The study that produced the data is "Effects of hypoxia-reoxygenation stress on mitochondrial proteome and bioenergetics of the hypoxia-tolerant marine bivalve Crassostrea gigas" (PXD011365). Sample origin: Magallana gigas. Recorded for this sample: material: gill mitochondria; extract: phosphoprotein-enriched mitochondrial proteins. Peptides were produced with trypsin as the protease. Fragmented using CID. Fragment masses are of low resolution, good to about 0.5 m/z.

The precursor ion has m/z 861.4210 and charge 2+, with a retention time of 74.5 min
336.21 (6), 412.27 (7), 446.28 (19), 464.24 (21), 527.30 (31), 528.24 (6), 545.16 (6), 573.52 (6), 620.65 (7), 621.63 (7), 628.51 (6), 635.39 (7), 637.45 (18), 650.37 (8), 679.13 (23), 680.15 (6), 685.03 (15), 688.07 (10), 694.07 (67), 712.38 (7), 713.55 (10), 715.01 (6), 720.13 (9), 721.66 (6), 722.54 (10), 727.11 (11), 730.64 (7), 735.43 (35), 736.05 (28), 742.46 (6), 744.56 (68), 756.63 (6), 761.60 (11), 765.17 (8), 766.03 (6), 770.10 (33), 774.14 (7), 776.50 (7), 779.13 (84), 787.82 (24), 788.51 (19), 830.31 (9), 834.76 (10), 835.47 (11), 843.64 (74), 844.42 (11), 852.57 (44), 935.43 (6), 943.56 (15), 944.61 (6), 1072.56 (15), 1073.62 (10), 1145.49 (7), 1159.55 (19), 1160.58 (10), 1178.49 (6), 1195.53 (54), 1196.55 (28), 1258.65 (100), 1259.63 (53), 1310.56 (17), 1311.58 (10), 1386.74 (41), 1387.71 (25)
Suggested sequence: IGLQDPYRESVQTSE
Confidence: 99%
Modified residues: none
Formula: C73H116N20O28
Matched intensity: 56%
Cleavages seen: 11 of 14
Protein match: TGS domain-containing protein (A0A8W8KTS4)
Protein positions: 331-345
Taxon: Magallana gigas
Precursor neutral mass: 1720.827 Da
Order not shown by the fragments: I1-G2, P6-Y7, S14-E15
Identified fragments: 1258.65 (b11), 744.56 (b13(2+)), 694.07 (b12(2+)), 1195.53 (y10), 1259.63 (b11 M+1), 852.57 (precursor-H2O(2+)), 1386.74 (b12), 527.30 (b5), 1196.55 (y10 M+1), 1387.71 (b12 M+1), 464.24 (y4), 1159.55 (b10), 446.28 (y4-H2O), 1310.56 (y11), 943.56 (b8), 1072.56 (b9), 1311.58 (y11 M+1), 1073.62 (b9 M+1), 1160.58 (b10 M+1), 720.13 (y12(2+)), 650.37 (y6), 776.50 (y13(2+)), 412.27 (b4), 336.21 (y3), 944.61 (b8 M+1), 528.24 (b5 M+1), 1178.49 (y10-NH3), 935.43 (y8)